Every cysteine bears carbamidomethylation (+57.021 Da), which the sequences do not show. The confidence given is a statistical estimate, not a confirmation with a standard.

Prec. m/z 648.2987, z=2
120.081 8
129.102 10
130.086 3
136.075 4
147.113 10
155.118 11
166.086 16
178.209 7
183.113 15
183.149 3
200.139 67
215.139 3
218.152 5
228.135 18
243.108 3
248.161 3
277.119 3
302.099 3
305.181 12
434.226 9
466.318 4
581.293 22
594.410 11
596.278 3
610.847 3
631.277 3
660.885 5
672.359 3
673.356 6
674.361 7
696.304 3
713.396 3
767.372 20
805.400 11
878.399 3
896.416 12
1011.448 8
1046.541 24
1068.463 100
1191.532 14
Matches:
  NLGDEWFESAK: confident
Modifications: none
Molecular formula: C58H82N14O20
Calculated mass: 1294.5830 Da
Intensity explained: 65%
Bond coverage: 9 of 10
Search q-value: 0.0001
Source protein: Uncharacterized protein LOC113505539 (LOC113505539, A0A7E5WUZ4)
Protein positions: 140-150
Organism: Trichoplusia ni
Measured neutral mass: 1294.583 Da
Residues whose order the peaks leave open: N1-L2
Assigned peaks: immonium F 120.081; y1-H2O 129.102; y1-NH3 130.086; y1 147.113; a2 200.139; y2 218.152; b2 228.135; int. FE 277.119; int. GDE 302.099; y3 305.181; y4 434.226; y5 581.293; y6 767.372; y7-H2O 878.399; y7 896.416; y8 1011.448; y9 1068.463

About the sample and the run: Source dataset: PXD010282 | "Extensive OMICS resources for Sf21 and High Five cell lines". Organisms in this study: Spodoptera frugiperda and Trichoplusia ni. The sample: strain: High Five; material: cells; extract: tryptic peptides, high pH reversed-phase prefractionated; method: MaxQuant Andromeda peak list, HCD FTMS. Cleaved with trypsin. Peaks come from MaxQuant's processed lists, in which most multiply charged fragments are given as 1+.